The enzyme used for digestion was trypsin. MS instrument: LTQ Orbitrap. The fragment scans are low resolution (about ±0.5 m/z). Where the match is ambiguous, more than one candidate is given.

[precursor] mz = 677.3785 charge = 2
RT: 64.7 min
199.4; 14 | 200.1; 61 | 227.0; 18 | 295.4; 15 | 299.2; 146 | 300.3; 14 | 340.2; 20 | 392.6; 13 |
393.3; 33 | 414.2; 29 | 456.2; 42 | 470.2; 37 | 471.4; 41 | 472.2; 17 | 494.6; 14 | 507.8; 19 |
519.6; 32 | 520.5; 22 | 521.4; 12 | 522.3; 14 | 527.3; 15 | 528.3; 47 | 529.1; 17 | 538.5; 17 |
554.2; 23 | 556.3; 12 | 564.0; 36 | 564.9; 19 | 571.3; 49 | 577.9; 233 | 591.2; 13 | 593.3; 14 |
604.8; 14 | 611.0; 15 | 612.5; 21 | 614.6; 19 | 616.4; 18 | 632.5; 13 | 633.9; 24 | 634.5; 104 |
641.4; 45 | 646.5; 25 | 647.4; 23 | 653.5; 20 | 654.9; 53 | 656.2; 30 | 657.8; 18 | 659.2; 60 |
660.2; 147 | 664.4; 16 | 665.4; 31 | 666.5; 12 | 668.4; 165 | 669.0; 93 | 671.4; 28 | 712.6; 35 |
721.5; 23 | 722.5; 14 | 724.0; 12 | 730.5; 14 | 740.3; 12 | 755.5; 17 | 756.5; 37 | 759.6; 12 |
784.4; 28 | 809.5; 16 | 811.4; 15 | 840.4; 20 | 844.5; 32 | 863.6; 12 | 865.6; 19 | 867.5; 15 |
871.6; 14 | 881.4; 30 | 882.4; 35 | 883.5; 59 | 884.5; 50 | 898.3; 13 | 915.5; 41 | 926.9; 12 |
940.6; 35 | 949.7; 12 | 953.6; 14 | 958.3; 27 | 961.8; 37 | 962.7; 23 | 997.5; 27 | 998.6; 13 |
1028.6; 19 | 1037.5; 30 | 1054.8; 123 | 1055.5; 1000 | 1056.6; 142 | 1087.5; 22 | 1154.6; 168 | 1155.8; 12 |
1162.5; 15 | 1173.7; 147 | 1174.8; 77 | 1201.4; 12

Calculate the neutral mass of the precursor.
Evaluating 2 × (m/z − 1.00728) gives 1352.742 Da.

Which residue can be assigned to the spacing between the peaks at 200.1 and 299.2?
The gap amounts to 99.1; the matching residue is valine (V) at residue mass 99.1.

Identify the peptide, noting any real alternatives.
#1 AQVPSSLGSLFNK[Label:13C(6)] (0.99)

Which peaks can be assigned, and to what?
200.1 is b2; 299.2 is b3; 414.2 is y3; 528.3 is y10^2; 577.9 is y11^2; 665.4 is b7-H2O; 666.5 is b7-H2O iso1; 668.4 is precursor-H2O^2; 671.4 is y6; 784.4 is y7; 1037.5 is y10-H2O; 1055.5 is y10; 1056.6 is y10 iso1; 1087.5 is b11; 1154.6 is y11; 1155.8 is y11 iso1; 1173.7 is a12